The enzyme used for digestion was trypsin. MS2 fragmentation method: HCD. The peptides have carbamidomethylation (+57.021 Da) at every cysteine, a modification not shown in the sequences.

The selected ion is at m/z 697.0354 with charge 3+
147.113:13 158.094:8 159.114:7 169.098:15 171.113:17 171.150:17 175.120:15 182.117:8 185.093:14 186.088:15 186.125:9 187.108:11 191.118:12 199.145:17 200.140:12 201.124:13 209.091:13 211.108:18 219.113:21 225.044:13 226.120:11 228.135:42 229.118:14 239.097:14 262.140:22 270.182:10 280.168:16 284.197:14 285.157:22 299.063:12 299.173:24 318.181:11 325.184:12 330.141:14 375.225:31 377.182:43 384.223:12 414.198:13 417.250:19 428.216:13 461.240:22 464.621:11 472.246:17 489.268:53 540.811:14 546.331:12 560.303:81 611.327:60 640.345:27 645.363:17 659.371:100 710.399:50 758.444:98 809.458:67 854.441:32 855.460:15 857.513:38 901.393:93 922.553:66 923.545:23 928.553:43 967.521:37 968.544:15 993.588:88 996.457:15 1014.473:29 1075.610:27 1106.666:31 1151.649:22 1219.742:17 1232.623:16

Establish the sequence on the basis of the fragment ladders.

The 3+ precursor ion, m/z 697.0354, has neutral mass 2088.084 Da.

Starting from water plus a proton (19.018), the y series reads from the C-terminus:
y1 147.113: +128.095 = K
y2 262.140: +115.027 = D
y3 375.225: +113.085 = L/I
y4 489.268: +114.043 = N
y5 560.303: +71.035 = A
y6 659.371: +99.068 = V
y7 758.444: +99.073 = V
y8 857.513: +99.069 = V
y9 928.553: +71.040 = A
y10 1075.610: +147.057 = F
Beyond the last y ion, up to the whole peptide (MH+): 1013.48 = residues left unassigned

b series, reading in from the N-terminus, initial value a proton (1.007):
b2 228.135: +227.128 = tentatively A + R, or L/I + N, or Q + V, order unknown
b3 299.173: +71.038 = A
b4 428.216: +129.043 = E
b? 901.393: +473.177 = residues left unassigned
b? 1014.473: +113.080 = L/I

That gives <gap 227.128>AE<gap 473.177>LFAVVVANLDK; these steps do not settle the rest. Any L could be I.

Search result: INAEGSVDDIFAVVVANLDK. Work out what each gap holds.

227.128: IN, 227.127 by calculation
473.177: GSVDD, 473.176 by calculation
The peptide's calculated mass is 2088.074 Da.

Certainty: 99%
Annotated peaks: y1 = 147.113, internal-NA-CO = 158.094, internal-SV-CO = 159.114, internal-SV-H2O = 169.098, internal-AV = 171.113, internal-VV-CO = 171.150, internal-NA = 186.088, internal-SV = 187.108, internal-FA-CO = 191.118, internal-VV = 199.145, a2 = 200.140, internal-DI-CO = 201.124, b2-NH3 = 211.108, internal-FA = 219.113, b2 = 228.135, internal-DI = 229.118, y2 = 262.140, internal-AVV = 270.182, internal-VAN = 285.157, b3 = 299.173, internal-FAV = 318.181, y3 = 375.225, internal-VVAN = 384.223, internal-ANLD = 414.198, internal-FAVV = 417.250, b4 = 428.216, y4-NH3 = 472.246, y4 = 489.268, y5 = 560.303, y6 = 659.371, y7 = 758.444, y8 = 857.513, b9 = 901.393, y9 = 928.553, b10-H2O = 996.457, b10 = 1014.473, y10 = 1075.610